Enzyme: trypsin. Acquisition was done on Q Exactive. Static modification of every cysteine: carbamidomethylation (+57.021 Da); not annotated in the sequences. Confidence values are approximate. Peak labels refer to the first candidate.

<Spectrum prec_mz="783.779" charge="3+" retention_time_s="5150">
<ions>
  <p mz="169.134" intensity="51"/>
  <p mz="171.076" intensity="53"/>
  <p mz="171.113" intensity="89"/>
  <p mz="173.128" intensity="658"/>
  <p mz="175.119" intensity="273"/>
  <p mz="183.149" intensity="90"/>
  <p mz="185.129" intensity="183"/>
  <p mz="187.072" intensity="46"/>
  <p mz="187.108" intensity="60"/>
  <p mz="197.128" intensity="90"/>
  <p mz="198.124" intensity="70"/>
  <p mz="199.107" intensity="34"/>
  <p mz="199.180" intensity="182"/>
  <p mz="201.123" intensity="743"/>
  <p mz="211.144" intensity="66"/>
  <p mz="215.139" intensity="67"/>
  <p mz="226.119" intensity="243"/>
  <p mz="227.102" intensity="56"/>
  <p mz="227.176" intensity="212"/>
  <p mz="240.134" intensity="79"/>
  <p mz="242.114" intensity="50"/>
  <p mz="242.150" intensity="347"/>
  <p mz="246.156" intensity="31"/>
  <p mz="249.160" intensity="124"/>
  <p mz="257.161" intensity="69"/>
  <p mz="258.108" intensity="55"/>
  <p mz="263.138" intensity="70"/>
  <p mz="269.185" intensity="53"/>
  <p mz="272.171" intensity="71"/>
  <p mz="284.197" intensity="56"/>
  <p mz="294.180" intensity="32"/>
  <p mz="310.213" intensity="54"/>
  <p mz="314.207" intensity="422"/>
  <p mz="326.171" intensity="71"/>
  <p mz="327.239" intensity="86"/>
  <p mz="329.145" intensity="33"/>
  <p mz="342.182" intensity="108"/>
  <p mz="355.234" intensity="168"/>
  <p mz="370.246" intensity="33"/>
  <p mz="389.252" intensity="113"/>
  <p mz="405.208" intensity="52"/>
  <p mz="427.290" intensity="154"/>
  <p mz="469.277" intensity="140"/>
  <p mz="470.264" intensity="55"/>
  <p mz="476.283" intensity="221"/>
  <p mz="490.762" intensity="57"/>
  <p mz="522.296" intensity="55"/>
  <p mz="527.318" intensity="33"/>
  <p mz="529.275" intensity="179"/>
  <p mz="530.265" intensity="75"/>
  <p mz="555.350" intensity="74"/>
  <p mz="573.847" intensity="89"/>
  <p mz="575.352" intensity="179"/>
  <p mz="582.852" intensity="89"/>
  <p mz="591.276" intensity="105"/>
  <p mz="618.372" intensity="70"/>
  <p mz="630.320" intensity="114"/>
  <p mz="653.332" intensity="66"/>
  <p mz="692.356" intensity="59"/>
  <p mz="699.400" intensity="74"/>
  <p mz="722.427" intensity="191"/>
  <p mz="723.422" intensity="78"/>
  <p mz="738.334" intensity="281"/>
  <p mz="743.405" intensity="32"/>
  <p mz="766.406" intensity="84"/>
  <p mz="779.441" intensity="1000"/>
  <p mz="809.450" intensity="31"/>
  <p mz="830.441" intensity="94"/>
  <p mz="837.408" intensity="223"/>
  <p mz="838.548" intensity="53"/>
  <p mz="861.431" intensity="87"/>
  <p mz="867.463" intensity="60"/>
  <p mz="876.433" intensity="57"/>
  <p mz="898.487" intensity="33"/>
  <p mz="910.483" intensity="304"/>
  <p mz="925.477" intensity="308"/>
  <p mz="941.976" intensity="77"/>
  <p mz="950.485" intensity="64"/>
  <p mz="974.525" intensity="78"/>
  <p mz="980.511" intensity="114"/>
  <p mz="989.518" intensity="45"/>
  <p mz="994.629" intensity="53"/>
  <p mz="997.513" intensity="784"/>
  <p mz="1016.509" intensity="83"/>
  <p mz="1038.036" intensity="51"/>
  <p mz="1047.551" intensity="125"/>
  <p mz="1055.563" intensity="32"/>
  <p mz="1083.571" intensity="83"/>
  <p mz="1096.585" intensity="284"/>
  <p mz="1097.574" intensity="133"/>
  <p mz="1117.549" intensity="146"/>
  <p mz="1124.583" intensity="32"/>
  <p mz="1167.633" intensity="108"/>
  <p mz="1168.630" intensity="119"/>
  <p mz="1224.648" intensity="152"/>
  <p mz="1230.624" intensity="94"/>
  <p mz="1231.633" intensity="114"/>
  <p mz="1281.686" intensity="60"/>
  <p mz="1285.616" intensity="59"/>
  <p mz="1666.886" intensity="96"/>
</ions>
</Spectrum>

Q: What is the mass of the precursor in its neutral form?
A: It comes to 2348.315 Da, via (m/z − 1.00728) × 3.

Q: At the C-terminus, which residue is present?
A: Arginine, R.

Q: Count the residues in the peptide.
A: Length: 22 residues.

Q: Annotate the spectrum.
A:
ion	m/z
y1+ +R	175.12
y3+ +TI	389.25
y4+ +S	476.28
y5+ +V	575.35
y7+ +GF	779.44
y8+ +M	910.48
y9+ +S	997.51
y10+ +V	1096.59
y16+	1666.89
b2+ +TV	201.12
b3+ +I	314.21
b4+ +I	427.29
b5+ +Q	555.35
b9+	994.63
b11-H2O++	582.85
b12-H2O++	618.37
a2+	173.13
int AV	171.11
int VS	187.11
int TL-H2O	197.13
int PT	199.11
int II-CO	199.18
int TL	215.14
int II	227.18
int QK	257.16
int IQK	370.25

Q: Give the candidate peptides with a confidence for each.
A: TVIIQKPTLSTAVSMGFVSTIR
P(correct): 99%
Another precursor seems to contribute: ALGLLTVSDHIITGESLTPQER (3+), giving b2+ 185.13, b3+ 242.15, b4+ 355.23, y4+ 529.28, y5+ 630.32, y6+ 743.41, y7+ 830.44, y10+ 1117.55